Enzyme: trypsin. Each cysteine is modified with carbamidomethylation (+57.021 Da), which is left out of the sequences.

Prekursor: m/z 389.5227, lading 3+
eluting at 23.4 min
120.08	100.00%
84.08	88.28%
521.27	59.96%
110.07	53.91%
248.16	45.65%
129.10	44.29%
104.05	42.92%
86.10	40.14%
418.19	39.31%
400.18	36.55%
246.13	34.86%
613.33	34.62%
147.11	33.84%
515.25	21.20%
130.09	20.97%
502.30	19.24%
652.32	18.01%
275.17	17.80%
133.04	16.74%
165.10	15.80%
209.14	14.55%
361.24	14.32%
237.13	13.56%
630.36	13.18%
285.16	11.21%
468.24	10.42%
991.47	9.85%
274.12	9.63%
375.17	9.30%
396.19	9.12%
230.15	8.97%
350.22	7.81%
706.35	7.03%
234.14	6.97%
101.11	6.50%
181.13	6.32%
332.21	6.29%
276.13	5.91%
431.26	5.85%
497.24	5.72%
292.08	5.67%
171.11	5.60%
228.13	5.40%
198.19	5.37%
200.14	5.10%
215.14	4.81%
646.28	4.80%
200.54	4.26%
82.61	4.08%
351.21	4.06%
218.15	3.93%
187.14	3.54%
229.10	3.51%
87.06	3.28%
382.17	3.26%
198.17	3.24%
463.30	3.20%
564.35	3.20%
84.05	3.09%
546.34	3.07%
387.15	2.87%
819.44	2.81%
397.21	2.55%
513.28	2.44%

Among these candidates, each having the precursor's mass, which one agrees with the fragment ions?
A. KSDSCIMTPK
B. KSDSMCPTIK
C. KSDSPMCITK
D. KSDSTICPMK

(C)
The number of matched b and y ions is 2 for A, 3 for B, 8 for C and 2 for D.

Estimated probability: 0.99
Annotation:
84.08,immonium K-17
86.10,immonium L/I
101.11,a1
104.05,immonium M
129.10,y1-18
130.09,y1-17
133.04,immonium C(cam)
147.11,y1
230.15,y2-18
248.16,y2
361.24,y3
375.17,int. CIT
387.15,int. SDSP
400.18,b4-18
418.19,b4
497.24,b5-18
515.25,b5
521.27,y4
646.28,b6
652.32,y5
Looks chimeric with: HVIITHAYSK [z=3] - y2 234.14, b2 237.13, b3 350.22, y3 397.21, b4 463.30, y4 468.24, b5 564.35, y6 706.35, y7 819.44